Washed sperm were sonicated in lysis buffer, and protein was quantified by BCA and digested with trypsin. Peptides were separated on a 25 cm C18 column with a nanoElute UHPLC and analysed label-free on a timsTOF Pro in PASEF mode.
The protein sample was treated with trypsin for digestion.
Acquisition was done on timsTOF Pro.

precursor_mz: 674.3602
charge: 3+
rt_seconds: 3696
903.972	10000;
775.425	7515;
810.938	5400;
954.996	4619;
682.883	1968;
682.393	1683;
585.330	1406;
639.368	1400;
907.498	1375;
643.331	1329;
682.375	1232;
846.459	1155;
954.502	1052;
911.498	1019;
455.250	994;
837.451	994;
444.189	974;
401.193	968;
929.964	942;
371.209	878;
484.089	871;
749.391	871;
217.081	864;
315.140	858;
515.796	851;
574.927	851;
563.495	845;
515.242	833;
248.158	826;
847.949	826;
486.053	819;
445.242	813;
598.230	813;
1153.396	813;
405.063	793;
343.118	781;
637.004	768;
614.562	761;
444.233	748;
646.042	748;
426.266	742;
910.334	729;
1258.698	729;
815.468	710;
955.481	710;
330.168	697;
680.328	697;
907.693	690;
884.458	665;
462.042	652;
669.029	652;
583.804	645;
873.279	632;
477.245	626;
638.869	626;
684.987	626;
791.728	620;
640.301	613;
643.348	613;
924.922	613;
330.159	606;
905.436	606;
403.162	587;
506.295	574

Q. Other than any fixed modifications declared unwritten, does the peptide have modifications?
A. No reportable modification.

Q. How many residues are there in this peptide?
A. Length: 18 residues.

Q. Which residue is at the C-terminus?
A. It is lysine (K).

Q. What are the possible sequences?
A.
- LTDAAWSPIRPAVFFTTK (confidence 99%)

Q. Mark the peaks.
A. 217.081 (TD internal), 248.158 (y2+), 330.168 (b3+), 638.869 (y11++), 640.301 (b6-H2O+), 643.348 (y5+), 682.393 (y12++), 775.425 (y13++), 810.938 (y14++), 837.451 (y15-H2O++), 846.459 (y15++), 903.972 (y16++), 954.502 (y17++), 955.481 (b9+)

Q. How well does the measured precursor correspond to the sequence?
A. Theoretical m/z = 674.3667, thus error = -9.6 ppm.

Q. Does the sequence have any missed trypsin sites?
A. Count: 0.

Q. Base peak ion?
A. The peak at m/z 903.972 belongs to y16++, i.e. the last 16 residues (DAAWSPIRPAVFFTTK), charge 2+.

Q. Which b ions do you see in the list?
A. b3 and b9.